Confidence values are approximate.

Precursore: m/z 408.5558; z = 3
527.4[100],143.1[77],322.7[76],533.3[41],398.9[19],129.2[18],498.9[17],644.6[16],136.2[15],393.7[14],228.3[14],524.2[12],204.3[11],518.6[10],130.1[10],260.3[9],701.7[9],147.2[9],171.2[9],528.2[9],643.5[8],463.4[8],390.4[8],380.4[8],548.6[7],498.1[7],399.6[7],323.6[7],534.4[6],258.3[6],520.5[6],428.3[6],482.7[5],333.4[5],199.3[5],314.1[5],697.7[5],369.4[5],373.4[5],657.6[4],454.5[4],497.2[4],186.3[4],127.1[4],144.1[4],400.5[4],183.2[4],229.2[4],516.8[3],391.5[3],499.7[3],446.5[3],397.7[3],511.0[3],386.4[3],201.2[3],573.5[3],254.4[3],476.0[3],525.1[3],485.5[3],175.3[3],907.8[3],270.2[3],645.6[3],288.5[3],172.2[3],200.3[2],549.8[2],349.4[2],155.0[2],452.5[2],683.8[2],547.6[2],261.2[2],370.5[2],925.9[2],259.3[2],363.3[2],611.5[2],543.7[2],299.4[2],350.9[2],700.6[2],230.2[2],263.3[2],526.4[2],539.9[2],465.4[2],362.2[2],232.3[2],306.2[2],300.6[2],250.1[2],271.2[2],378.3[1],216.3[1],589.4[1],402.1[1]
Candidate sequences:
#1 (+57.02)-IGAEVYHHLK (high)
Precursor error: -0.2 ppm; Intensity explained: 41%; Backbone bonds with an ion: 7 of 9; From protein: Beta-enolase (Eno3, P21550); Species: Mus musculus; Order not fixed by the main ion series: Y6-H8
Peak assignments:
ion	m/z
b5 or y9^2+	527.4
a1	143.1
y6^2+	398.9
y1-H2O	129.2
y8^2+	498.9
imm Y	136.2
b2	228.3
y9-H2O^2+	518.6
y2	260.3
y1	147.2
b1	171.2
y7^2+	463.4
b4	428.3
y5^2+	349.4

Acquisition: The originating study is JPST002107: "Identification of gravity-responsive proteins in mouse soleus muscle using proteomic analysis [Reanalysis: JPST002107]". Sample: Mus musculus. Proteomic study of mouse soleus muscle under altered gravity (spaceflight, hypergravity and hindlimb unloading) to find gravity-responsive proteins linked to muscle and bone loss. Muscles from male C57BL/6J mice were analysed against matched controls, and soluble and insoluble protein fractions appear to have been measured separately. Digestion enzyme: trypsin. The instrument was LTQ Orbitrap Elite, and the fragmentation method was CID. Expect fragment mass errors of up to 0.5 m/z.